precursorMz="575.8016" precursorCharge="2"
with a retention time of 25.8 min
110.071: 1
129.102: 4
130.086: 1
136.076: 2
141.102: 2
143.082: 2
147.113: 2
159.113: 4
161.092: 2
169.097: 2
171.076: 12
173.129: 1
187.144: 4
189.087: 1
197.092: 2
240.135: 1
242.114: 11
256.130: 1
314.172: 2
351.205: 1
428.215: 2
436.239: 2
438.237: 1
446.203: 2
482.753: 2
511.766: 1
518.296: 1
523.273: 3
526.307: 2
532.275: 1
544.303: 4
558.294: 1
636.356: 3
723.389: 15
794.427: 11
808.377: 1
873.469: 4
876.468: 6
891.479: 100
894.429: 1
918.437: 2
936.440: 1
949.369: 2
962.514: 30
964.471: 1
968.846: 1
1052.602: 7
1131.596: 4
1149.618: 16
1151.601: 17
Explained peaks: 147.11 = y1, 436.24 = y4, 523.27 = y5, 636.36 = y6, 723.39 = y7, 794.43 = y8, 891.48 = y9, 962.51 = y10, 189.09 = b2, 428.22 = b5, 129.10 = y1-18, 130.09 = y1-17, 873.47 = y9-18, 171.08 = b2-18, 242.11 = b3-18, 161.09 = a2, 141.10 = int. AP-28, 169.10 = int. AP, 240.14 = int. APA, 256.13 = int. PAS
Peptide: STAPASLSSTTK
Est. probability: 99%
Alternative assignments: none
Monoisotopic mass: 1149.5877 Da
Mass error: +0.8 ppm
Explained intensity: 69%
Backbone bonds with an ion: 8 of 11
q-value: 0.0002
Measured neutral mass: 1149.589 Da
Stretches of unproven order: S1-T2, S9-T11

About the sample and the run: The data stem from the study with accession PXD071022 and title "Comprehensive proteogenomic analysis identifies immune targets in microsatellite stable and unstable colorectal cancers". Sample: Homo sapiens. Enzyme: none (no digestion step). The spectra were recorded on Orbitrap Ascend.